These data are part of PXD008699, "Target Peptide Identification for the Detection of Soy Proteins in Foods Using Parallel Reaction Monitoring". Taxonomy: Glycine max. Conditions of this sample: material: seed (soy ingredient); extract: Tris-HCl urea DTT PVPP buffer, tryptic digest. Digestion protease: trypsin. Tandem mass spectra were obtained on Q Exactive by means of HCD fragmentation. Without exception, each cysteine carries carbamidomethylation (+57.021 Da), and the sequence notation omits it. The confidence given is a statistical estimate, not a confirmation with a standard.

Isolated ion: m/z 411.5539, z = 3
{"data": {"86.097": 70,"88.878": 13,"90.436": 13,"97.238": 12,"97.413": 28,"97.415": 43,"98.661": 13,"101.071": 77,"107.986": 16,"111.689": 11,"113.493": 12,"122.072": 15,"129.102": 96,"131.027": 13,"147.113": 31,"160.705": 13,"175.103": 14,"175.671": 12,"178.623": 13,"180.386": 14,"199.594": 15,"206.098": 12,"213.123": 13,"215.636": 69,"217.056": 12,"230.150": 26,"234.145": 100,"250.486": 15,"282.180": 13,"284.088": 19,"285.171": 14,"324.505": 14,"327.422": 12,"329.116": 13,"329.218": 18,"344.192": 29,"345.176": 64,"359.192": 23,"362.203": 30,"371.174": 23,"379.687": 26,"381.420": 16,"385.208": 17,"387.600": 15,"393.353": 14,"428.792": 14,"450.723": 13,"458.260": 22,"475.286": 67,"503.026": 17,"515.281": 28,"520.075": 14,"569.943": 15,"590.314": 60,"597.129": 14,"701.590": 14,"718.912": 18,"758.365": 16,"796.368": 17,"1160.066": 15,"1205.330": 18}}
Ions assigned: 234.145 y2; 129.102 y1-18; 101.071 immonium Q; 86.097 immonium L/I; 475.286 y4; 345.176 y3-17; 590.314 y5; 147.113 y1; 362.203 y3; 344.192 y3-18; 515.281 b5; 230.150 b2; 379.687 b7^2; 371.174 b7-17^2; 359.192 b3; 458.260 b4; 758.365 b7; 213.123 b2-17
Proposed peptides: {"TKEVGQDIQSK": 0.99}
Chemical formula: C51H89N15O20; Mass error: -0.8 ppm; Matched intensity: 53%; Bonds covered: 9 of 10; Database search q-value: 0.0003; Measured neutral mass: 1231.640 Da; Order not fixed by the main ion series: T1-K2